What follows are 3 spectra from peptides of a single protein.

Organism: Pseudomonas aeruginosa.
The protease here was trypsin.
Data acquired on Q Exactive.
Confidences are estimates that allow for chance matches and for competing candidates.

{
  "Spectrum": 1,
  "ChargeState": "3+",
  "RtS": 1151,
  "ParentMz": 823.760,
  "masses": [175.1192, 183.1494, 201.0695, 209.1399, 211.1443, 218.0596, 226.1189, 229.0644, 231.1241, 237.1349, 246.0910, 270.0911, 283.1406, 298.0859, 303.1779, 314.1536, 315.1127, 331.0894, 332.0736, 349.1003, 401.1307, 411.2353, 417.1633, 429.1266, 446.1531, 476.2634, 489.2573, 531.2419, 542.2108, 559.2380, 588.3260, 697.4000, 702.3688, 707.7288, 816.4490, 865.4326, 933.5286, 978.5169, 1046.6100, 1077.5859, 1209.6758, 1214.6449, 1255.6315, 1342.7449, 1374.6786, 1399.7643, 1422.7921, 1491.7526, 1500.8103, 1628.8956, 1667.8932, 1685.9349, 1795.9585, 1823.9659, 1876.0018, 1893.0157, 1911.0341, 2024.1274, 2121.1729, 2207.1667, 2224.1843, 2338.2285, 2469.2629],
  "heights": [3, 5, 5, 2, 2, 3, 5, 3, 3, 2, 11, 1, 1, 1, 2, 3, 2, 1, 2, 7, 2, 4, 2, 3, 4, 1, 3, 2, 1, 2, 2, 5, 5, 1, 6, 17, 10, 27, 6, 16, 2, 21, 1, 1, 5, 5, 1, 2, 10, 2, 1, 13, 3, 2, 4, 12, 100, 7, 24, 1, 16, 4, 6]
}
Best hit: MNCPLPQGKTGKHVIYNVWQR
Conf.: 99%
What each peak is: 175.12 (y1) | 183.15 (int(PL-CO)) | 201.07 (int(CP)) | 209.14 (int(HV-CO)) | 211.14 (int(PL)) | 218.06 (int(NC)) | 226.12 (int(PQ)) | 229.06 (b2-NH3) | 237.13 (int(HV)) | 246.09 (b2) | 283.14 (int(PQG)) | 303.18 (y2) | 314.15 (int(CPL)) | 315.11 (int(NCP)) | 331.09 (b3-H2O) | 332.07 (b3-NH3) | 349.10 (b3) | 411.24 (int(PQGK)) | 429.13 (b4-NH3) | 446.15 (b4) | 489.26 (y3) | 531.24 (a5) | 542.21 (b5-NH3) | 559.24 (b5) | 588.33 (y4) | 702.37 (y5) | 707.73 (y18+++) | 865.43 (y6) | 978.52 (y7) | 1077.59 (y8) | 1214.64 (y9) | 1255.63 (b12) | 1342.74 (y10) | 1374.68 (b13-H2O) | 1399.76 (y11) | 1491.75 (b14) | 1500.81 (y12) | 1628.90 (y13) | 1685.93 (y14) | 1795.96 (y15-H2O) | 1893.02 (y16-H2O) | 1911.03 (y16) | 2024.13 (y17) | 2121.17 (y18) | 2207.17 (y19-NH3) | 2224.18 (y19) | 2338.23 (y20) | 2469.26 (precursor)

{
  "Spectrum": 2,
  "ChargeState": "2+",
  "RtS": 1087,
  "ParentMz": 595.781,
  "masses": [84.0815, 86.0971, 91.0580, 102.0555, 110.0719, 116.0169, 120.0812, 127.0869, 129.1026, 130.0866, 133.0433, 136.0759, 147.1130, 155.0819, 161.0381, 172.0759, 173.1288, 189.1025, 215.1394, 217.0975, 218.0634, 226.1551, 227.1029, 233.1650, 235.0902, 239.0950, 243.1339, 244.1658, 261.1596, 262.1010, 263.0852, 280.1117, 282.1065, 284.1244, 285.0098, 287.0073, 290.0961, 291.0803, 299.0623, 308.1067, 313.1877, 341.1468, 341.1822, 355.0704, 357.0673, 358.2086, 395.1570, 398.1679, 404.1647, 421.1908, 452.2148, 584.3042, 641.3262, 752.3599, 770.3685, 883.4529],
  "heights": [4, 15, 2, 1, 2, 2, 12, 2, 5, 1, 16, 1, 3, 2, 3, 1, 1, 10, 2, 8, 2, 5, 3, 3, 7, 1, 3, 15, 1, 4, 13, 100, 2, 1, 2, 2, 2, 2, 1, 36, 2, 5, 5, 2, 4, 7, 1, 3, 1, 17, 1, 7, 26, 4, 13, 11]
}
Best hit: C[Carbamidomethyl]FLEGPENPK
Conf.: 99%
What each peak is: 84.08 (imm K-NH3) | 86.10 (imm L/I) | 102.06 (imm E) | 120.08 (imm F) | 127.09 (int(GP-CO)) | 129.10 (y1-H2O) | 130.09 (y1-NH3) | 133.04 (a1) | 147.11 (y1) | 155.08 (int(GP)) | 215.14 (int(LE-CO)) | 226.16 (y2-H2O) | 227.10 (int(PE)) | 233.17 (int(FL-CO)) | 243.13 (int(LE)) | 244.17 (y2) | 261.16 (int(FL)) | 280.11 (a2) | 284.12 (int(EGP)) | 290.10 (b2-H2O) | 308.11 (b2) | 341.15 (int(PEN)) | 341.18 (y3-NH3) | 358.21 (y3) | 398.17 (int(GPEN)) | 421.19 (b3) | 584.30 (y5) | 641.33 (y6) | 752.36 (y7-H2O) | 770.37 (y7) | 883.45 (y8)

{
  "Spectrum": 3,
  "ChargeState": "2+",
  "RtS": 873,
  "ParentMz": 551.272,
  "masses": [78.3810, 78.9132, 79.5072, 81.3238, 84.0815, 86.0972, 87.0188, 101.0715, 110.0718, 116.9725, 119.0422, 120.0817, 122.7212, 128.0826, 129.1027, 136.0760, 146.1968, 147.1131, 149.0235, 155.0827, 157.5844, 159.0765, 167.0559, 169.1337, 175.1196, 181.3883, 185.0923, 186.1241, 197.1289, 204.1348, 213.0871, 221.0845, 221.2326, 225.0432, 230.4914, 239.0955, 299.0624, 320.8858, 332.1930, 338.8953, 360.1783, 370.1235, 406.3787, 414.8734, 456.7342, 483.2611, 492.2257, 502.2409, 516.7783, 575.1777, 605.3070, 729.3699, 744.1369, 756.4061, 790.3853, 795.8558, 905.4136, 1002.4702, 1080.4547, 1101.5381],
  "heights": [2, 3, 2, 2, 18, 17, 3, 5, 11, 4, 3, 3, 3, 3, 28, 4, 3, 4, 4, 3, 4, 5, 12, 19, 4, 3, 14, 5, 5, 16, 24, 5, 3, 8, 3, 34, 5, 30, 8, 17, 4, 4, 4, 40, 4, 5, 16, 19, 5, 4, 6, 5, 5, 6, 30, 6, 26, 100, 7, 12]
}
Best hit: VPDGQLC[Carbamidomethyl]GAGK
Conf.: 99%
What each peak is: 84.08 (imm K-NH3) | 86.10 (imm L/I) | 101.07 (imm Q) | 129.10 (y1-H2O) | 147.11 (y1) | 169.13 (a2) | 186.12 (y2-H2O) | 197.13 (b2) | 204.13 (y2) | 332.19 (y4) | 492.23 (y5) | 605.31 (y6) | 790.39 (y8) | 905.41 (y9) | 1002.47 (y10) | 1101.54 (precursor)

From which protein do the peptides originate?
Chitin-binding protein CbpD (cbpD, Q9I589).

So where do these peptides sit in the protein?
CFLEGPENPK (39-48), VPDGQLCGAGK (83-93), MNCPLPQGKTGKHVIYNVWQR (174-194).

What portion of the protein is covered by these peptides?
The coverage comes to 42 of 389 residues, or 11%.